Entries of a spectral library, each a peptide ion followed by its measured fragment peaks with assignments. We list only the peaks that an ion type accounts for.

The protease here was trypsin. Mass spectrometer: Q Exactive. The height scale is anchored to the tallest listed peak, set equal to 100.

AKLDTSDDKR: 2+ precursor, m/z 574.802
(175.120, 41) y1+
(200.141, 37) b2+
(286.188, 6) y2-NH3+
(295.213, 9) b3-H2O+
(303.214, 100) y2+
(418.239, 7) y3+
(620.304, 9) y5+
(721.344, 36) y6+
(836.373, 31) y7+
(949.460, 71) y8+
How sure: confident

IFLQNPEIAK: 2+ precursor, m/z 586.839
(101.071, 6) immonium Q
(102.055, 19) immonium E
(120.081, 100) immonium F
(129.103, 28) y1-H2O+
(130.087, 9) y1-NH3+
(147.113, 20) y1+
(199.109, 3) int. PE-CO
(201.124, 10) y2-NH3+
(212.103, 11) int. NP
(218.151, 5) y2+
(227.103, 14) int. PE
(233.165, 59) a2+
(242.150, 7) int. LQ
(243.110, 3) int. QN
(261.160, 31) b2+
(323.134, 3) int. NPE-H2O
(331.234, 5) y3+
(340.187, 13) int. PEI
(341.145, 5) int. NPE
(557.332, 27) y5+
(671.371, 17) y6+
(782.401, 5) y7-NH3+
(799.425, 5) y7+
(912.513, 15) y8+
How sure: confident

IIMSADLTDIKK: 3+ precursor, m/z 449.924
(104.053, 67) immonium M
(129.102, 100) y1-H2O+
(130.086, 18) y1-NH3+
(141.066, 3) int. SA-H2O
(147.113, 31) y1+
(159.077, 20) int. SA
(187.071, 3) int. AD
(187.144, 4) int. LT-CO
(191.085, 29) int. MS-CO
(199.181, 100) a2+
(201.070, 13) int. MS-H2O
(201.123, 20) int. DL-CO
(215.139, 3) int. LT
(217.082, 4) int. TD
(217.137, 28) int. IM-CO
(219.080, 22) int. MS
(227.176, 26) b2+
(229.118, 12) int. DL
(242.186, 13) int. IK
(245.132, 6) int. IM
(257.197, 9) y2-H2O+
(274.103, 33) int. SAD
(275.208, 31) y2+
(312.155, 7) int. DLT-H2O
(330.165, 15) int. DLT
(387.187, 5) int. SADL
(388.293, 25) y3+
(405.143, 10) int. MSAD
(445.193, 9) int. DLTD
(495.775, 3) y9++
(503.317, 11) y4+
(604.367, 27) y5+
(717.447, 24) y6+
(832.477, 23) y7+
(903.508, 22) y8+
(972.537, 3) y9-H2O+
(990.544, 49) y9+
How sure: confident

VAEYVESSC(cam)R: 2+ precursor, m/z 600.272
(102.055, 19) immonium E
(136.075, 23) immonium Y
(143.118, 74) a2+
(171.113, 85) b2+
(509.211, 39) y4+
(638.255, 100) y5+
(737.318, 70) y6+
(900.389, 80) y7+
How sure: confident

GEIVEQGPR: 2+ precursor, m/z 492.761
(101.071, 11) immonium Q
(102.056, 28) immonium E
(159.077, 39) a2+
(175.120, 52) y1+
(187.072, 55) b2+
(255.146, 7) y2-NH3+
(300.154, 10) b3+
(312.166, 7) y3-NH3+
(329.192, 11) y3+
(457.251, 32) y4+
(586.297, 74) y5+
(685.368, 100) y6+
(798.445, 29) y7+
How sure: confident